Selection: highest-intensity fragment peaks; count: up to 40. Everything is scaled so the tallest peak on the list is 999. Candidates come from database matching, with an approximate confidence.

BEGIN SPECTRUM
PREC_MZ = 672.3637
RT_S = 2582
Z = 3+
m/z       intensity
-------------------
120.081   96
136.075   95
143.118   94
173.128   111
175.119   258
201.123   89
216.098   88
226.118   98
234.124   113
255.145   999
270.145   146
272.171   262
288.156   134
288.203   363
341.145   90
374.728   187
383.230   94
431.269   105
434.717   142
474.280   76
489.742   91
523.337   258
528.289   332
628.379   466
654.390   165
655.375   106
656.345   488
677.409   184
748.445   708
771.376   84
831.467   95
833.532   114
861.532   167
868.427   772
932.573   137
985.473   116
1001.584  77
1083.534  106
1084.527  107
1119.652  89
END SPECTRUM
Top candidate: RPAVVPGALASQPDQPQQR, very high, 99%
PTMs: none | Formula: C86H143N29O27 | Calculated monoisotopic mass: 2014.0708 Da | Explained intensity: 53% | Bonds covered: 10 of 18 | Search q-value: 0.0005 | Taxon: Salpingoeca rosetta
Peak annotations: y(1) (175.12) | y(4) (528.29) | y(5) (656.35) | y(6) (771.38) | y(7) (868.43) | y(7)++ (434.72) | b(5) (523.34) | b(7) (677.41) | b(8) (748.45) | b(8)++ (374.73) | b(9) (861.53) | b(9)++ (431.27) | b(10) (932.57) | y(8)-H2O++ (489.74) | b(11)-H2O (1001.58) | a(9) (833.53) | internal-SQ (216.10) | internal-QP (226.12) | internal-QPD (341.15)

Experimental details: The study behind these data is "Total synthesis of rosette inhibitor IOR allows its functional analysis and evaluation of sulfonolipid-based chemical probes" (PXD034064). The proteins underwent trypsin digestion.